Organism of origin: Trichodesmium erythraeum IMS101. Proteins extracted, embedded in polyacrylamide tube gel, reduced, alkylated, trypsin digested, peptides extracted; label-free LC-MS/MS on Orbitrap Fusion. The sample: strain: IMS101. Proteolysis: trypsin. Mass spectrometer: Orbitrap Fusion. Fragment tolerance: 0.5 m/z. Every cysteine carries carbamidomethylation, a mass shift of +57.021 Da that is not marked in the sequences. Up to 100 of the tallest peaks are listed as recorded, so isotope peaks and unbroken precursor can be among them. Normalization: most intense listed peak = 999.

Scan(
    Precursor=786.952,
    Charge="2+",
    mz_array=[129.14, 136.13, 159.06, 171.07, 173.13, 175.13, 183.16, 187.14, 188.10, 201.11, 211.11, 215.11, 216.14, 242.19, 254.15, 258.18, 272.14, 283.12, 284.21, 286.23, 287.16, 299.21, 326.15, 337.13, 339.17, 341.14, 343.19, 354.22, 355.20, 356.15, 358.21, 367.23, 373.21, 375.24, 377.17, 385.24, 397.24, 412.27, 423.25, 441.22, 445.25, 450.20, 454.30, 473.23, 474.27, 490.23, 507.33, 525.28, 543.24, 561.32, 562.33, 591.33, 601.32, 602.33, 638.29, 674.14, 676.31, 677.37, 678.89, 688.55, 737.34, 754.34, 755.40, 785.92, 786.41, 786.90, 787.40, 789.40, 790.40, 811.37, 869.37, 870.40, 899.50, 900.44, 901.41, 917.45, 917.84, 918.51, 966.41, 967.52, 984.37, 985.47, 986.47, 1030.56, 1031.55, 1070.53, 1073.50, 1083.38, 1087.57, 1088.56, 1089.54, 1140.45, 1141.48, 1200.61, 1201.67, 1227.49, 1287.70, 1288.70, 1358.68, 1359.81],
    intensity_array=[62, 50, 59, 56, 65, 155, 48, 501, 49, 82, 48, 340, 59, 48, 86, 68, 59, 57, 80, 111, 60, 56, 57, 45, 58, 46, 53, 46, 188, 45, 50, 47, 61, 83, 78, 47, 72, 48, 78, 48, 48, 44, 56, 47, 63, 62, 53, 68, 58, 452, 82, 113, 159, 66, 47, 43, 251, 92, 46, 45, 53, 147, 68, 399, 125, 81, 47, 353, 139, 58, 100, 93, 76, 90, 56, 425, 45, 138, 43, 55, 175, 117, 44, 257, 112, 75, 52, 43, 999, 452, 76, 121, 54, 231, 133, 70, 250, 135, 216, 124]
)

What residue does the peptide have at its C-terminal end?
Residue: arginine (R).

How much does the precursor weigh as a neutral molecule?
With 1.00728 as the proton mass, (m/z − 1.00728) × 2 = 1571.889 Da.

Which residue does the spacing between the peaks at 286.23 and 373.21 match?
The spacing comes out at 86.98. That corresponds to serine (S), residue mass 87.03.

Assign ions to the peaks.
175.13 is y1, 187.14 is a2, 215.11 is b2, 258.18 is a3, 286.23 is b3, 355.20 is b4-H2O, 358.21 is y3-NH3, 373.21 is b4, 375.24 is y3, 474.27 is y4, 525.28 is b6-H2O, 543.24 is b6, 561.32 is y5, 562.33 is y5 iso1, 601.32 is y11++, 638.29 is b7-H2O, 676.31 is y6, 677.37 is y6 iso1, 789.40 is y7, 790.40 is y7 iso1, 899.50 is y8-H2O, 900.44 is y8-NH3, 901.41 is y8-NH3 iso1, 917.45 is y8, 1030.56 is y9, 1031.55 is y9 iso1, 1070.53 is y10-NH3, 1087.57 is y10, 1088.56 is y10 iso1, 1200.61 is y11, 1201.67 is y11 iso1, 1287.70 is y12, 1288.70 is y12 iso1, 1358.68 is y13, 1359.81 is y13 iso1

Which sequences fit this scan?
TLASLGLQIDSVSLR
Est. probability: 0.99

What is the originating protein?
Protein tyrosine phosphatase (Tery_3848, Q10XY4), residues 59 to 73.

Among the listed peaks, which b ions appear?
b2, b3, b4 and b6.

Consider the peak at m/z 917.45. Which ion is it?
m/z 917.45: y8, the last 8 residues (QIDSVSLR), charge 1+.